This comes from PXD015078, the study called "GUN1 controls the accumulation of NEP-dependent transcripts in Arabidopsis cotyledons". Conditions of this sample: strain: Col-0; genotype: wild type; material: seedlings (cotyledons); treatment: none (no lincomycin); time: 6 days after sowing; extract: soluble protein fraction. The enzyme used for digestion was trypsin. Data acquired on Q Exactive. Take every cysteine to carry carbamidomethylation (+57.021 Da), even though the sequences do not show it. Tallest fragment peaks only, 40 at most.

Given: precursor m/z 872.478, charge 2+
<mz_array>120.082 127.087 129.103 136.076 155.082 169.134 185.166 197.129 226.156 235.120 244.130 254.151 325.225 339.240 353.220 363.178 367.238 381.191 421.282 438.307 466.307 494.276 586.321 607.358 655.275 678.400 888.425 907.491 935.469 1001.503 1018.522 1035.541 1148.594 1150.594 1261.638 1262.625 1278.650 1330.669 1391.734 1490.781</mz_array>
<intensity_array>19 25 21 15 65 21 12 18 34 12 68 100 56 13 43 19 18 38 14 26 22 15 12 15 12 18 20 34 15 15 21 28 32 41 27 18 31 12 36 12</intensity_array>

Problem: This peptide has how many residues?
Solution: 16 amino acid residues.

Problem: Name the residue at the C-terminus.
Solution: Glutamine, i.e. Q.

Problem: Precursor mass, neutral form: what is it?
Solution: From (m/z − 1.00728) × 2 we get 1742.941 Da.

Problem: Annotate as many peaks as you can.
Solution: 244.130 is y2, 381.191 is y3, 494.276 is y4, 607.358 is y5, 678.400 is y6, 907.491 is y8, 1150.594 is y10, 1278.650 is y11, 1391.734 is y12, 1490.781 is y13, 155.082 is b2, 254.151 is b3, 353.220 is b4, 466.307 is b5, 363.178 is y3-H2O, 1018.522 is y9-NH3, 1261.638 is y11-NH3, 127.087 is a2, 226.156 is a3, 325.225 is a4, 438.307 is a5, 169.134 is int. PV-CO, 197.129 is int. PV, 235.120 is int. HP

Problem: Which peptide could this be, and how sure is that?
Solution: GPVVLQDQTQALLHPQ
P(correct): 99%

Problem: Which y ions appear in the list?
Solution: y2, y3, y4, y5, y6, y8, y10, y11, y12 and y13.

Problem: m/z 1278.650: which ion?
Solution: You are looking at y11 at m/z 1278.650, which corresponds to the last 11 residues (QDQTQALLHPQ), charge 1+.